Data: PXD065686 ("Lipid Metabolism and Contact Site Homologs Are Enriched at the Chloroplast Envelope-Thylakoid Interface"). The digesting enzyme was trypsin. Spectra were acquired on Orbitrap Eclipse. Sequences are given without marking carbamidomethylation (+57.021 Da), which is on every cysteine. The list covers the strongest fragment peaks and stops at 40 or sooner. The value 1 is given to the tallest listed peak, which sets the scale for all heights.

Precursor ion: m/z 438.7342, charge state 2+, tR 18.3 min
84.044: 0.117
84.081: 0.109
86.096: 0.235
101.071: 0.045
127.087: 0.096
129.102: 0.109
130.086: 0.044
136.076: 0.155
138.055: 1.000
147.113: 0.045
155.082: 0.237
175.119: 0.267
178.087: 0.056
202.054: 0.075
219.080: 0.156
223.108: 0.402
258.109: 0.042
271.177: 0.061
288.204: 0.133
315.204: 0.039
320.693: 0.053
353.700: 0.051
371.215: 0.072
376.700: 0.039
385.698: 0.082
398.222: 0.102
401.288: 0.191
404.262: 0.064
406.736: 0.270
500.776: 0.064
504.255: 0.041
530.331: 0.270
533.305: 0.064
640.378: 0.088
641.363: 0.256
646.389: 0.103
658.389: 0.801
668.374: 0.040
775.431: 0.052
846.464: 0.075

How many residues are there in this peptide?
7 amino acid residues.

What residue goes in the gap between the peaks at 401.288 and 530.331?
Gap: 129.043 | Match: glutamate (E) | Residue mass: 129.043

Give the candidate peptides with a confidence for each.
{"AM[Oxidation]QEILR": "99%"}

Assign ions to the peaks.
imm E-18 at 84.044 | imm L/I at 86.096 | imm Q at 101.071 | b2-64 at 155.082 | y1 at 175.119 | b2 at 219.080 | internal QE at 258.109 | y2-17 at 271.177 | y2 at 288.204 | y5-18^2 at 320.693 | y3 at 401.288 | precursor-64^2 at 406.736 | y4 at 530.331 | y5-18 at 640.378 | y5-17 at 641.363 | y5 at 658.389

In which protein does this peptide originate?
2-phytyl-1,4-beta-naphthoquinone methyltransferase, chloroplastic (MENG, A0A9D5B7J1, Pisum sativum), residues 173 to 179.

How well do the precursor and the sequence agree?
Error in ppm: +0.4 (calculated m/z 438.7340).

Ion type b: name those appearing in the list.
b2.

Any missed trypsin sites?
Missed cleavages: none.